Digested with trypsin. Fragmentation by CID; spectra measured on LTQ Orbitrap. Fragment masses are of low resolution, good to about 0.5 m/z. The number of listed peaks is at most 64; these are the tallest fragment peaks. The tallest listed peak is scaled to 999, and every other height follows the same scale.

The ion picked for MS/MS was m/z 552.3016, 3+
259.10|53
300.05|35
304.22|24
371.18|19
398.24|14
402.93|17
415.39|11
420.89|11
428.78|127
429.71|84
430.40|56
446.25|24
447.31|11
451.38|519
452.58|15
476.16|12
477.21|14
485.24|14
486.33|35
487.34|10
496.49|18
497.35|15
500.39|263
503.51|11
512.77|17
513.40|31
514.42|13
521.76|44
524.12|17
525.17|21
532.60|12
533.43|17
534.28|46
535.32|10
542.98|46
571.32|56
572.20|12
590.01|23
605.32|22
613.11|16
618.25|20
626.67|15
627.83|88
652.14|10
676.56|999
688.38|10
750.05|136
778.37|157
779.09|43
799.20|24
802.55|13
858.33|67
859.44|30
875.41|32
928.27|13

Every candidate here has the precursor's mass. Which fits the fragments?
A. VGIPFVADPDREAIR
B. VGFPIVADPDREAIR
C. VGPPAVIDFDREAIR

B
In terms of matched b and y ions, the counts are 9 for A, 12 for B and 3 for C.

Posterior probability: 99%
Peak identities:
428.78: y7++
521.76: y9++
571.32: y10++
627.83: y11++
676.56: y12++
451.38: y12+++
750.05: y13++
500.39: y13+++
778.37: y14++
304.22: b3